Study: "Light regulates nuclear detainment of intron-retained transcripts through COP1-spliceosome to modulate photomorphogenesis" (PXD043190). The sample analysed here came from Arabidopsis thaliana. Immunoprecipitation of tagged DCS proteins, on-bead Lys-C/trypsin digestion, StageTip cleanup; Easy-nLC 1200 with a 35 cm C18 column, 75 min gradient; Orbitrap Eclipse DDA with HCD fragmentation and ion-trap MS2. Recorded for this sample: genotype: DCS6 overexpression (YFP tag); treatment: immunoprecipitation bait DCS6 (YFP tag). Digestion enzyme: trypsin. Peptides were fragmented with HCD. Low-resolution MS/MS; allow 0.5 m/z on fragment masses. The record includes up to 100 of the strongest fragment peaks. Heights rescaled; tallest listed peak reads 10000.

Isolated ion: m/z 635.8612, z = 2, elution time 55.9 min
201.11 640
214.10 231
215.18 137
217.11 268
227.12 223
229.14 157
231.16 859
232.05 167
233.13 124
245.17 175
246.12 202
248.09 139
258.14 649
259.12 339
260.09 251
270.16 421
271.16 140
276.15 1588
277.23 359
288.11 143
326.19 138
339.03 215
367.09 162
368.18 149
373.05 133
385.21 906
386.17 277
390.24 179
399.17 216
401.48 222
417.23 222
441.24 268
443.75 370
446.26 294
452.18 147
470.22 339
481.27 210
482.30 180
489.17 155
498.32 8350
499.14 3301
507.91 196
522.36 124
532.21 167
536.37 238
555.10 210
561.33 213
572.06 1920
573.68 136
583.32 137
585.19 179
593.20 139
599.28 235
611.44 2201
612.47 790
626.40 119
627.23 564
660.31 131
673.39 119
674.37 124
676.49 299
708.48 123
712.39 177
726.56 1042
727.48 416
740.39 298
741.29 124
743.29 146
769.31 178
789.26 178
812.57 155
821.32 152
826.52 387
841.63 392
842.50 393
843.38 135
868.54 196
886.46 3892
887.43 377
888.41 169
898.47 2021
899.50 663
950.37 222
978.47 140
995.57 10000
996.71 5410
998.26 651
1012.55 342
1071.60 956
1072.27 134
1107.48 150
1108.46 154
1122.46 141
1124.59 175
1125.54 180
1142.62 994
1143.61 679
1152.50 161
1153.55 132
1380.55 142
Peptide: KFPGDDIPIIR
Certainty: 55%
Alternatives: KFPGDDIIPIR [40%]
The peaks leave doubt about the order of one residue pair.
Precursor neutral mass: 1269.708 Da
Matched peaks for the first candidate:
- 995.57: y9
- 498.32: y4
- 996.71: y9 iso1
- 499.14: y4 iso1
- 611.44: y5
- 898.47: y8
- 572.06: y10++
- 276.15: b2
- 726.56: y6
- 1142.62: y10
- 612.47: y5 iso1
- 1143.61: y10 iso1
- 899.50: y8 iso1
- 258.14: b2-H2O
- 270.16: y2-H2O
- 727.48: y6 iso1
- 842.50: a8
- 841.63: y7
- 481.27: y4-NH3